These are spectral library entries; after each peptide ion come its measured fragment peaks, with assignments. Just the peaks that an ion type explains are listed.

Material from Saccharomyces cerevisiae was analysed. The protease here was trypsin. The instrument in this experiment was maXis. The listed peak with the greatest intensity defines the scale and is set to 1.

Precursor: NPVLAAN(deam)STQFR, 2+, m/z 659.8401
- 293.160	0.049 <b3-H2O>
- 294.143	0.202 <b3-NH3>
- 305.164	0.052 <y2-NH3>
- 311.171	0.401 <b3>
- 322.190	0.034 <y2>
- 396.261	0.033 <a4>
- 406.243	0.051 <b4-H2O>
- 407.235	0.139 <b4-NH3>
- 424.251	0.282 <b4>
- 478.264	0.087 <b5-NH3>
- 495.293	0.171 <b5>
- 504.751	0.041 <y9(2+)>
- 549.306	0.040 <b6-NH3>
- 566.320	0.033 <b6>
- 602.816	0.143 <y11(2+)>
- 638.325	0.304 <y5>
- 650.836	0.203 <p-H2O(2+)>
- 651.335	0.204 <p-NH3(2+)>
- 753.352	0.444 <y6>
- 824.386	0.634 <y7>
- 895.424	1.000 <y8>
- 1008.506	0.830 <y9>
- 1107.584	0.100 <y10>
Match confidence: very strong